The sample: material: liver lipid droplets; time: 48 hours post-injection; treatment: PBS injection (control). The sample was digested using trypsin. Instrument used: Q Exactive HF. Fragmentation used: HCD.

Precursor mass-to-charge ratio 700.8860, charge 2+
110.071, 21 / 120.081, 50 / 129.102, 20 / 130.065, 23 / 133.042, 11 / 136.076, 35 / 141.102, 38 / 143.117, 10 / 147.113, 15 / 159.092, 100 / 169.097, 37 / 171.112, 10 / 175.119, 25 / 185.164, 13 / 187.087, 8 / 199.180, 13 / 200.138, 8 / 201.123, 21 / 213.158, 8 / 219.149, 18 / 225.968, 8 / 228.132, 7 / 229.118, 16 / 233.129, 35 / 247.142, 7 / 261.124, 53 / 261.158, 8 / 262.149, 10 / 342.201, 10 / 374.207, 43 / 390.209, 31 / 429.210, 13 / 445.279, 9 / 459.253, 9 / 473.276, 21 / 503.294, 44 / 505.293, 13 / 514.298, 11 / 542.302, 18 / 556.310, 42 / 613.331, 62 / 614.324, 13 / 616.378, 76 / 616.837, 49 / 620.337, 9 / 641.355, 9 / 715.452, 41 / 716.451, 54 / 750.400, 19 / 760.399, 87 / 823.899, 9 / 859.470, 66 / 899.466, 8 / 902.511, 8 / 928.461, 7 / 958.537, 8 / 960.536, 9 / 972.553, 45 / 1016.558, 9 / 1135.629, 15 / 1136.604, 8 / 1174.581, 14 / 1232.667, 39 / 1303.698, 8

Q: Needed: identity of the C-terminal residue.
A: The residue is lysine (K).

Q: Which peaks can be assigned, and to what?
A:
ion	m/z
y1	147.11
y5	459.25
y6	556.31
y7	613.33
y8	760.40
y9	859.47
y10	972.55
y11	1135.63
y12	1232.67
y12 2+	616.84
y13	1303.70
b2	169.10
b4	429.21
b5	542.30
y1-H2O	129.10
a2	141.10
internal LV-CO	185.16
internal LV	213.16
internal VF-CO	219.15
internal PY-CO	233.13
internal VF	247.14
internal PY	261.12
internal PYL	374.21
internal PYLV	473.28
imm F	120.08
imm Y	136.08

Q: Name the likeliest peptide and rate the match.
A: PAPYLVFGPPGTGK [0.99]

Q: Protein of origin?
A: RNA helicase (F2P81_025162, A0A6A4RJC2), residues 467 to 480 (other genes whose proteins hold it: 12).